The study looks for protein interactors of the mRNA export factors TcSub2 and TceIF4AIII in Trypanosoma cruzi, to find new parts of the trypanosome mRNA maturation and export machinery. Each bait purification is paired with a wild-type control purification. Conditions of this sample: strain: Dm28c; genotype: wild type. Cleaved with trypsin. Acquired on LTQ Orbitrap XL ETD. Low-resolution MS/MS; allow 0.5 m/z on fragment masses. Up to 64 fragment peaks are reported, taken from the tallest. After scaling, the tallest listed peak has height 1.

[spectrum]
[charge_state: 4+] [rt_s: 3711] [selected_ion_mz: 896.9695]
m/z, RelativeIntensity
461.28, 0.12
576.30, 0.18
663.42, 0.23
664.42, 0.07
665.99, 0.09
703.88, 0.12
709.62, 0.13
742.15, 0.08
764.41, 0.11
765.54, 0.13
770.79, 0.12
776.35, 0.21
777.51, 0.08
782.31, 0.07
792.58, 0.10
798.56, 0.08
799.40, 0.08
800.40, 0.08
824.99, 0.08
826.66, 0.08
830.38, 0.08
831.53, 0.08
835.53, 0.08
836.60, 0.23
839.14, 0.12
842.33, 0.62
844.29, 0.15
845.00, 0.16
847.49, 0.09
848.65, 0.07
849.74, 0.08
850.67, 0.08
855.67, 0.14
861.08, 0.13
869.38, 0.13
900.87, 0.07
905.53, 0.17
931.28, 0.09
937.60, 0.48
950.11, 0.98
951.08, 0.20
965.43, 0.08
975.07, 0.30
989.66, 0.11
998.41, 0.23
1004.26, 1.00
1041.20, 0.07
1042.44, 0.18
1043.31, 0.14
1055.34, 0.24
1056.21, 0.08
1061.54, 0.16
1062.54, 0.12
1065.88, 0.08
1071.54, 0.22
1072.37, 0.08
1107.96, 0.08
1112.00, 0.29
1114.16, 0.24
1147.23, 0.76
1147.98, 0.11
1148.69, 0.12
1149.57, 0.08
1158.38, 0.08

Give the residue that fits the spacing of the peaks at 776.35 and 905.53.
For a gap of 129.18, the match is glutamate (E), with residue mass 129.04.

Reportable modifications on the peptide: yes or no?
No, none to report.

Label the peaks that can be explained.
y4 at 461.28 | y5 at 576.30 | y6 at 663.42 | y7 at 776.35 | y8 at 905.53 | y10 at 1061.54 | y11 at 1148.69 | b7 at 798.56 | b21^2 at 1055.34 | b25^3 at 842.33 | b28^3 at 937.60 | b33^3 at 1114.16 | b34^3 at 1147.23 | b20-H2O^2 at 989.66 | b17^2 or y16^2 at 844.29 | y18^2 or b19^2 at 950.11 | y9 or b30^3 at 1004.26 | y6 isotope at 664.42 | y7 isotope at 777.51 | y10 isotope at 1062.54 | y11 isotope at 1149.57

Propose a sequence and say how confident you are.
SPYDVHVPVVGGHSGPTIVPLLSQSGVELSDSQVK
Posterior probability: 99%

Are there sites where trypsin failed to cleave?
No, none.

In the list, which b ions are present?
b7, b21, b25, b28, b33 and b34.

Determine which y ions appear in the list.
y4, y5, y6, y7, y8, y10 and y11.

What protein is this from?
Malate dehydrogenase (TCDM_04026, V5BHN5), residues 172 to 206.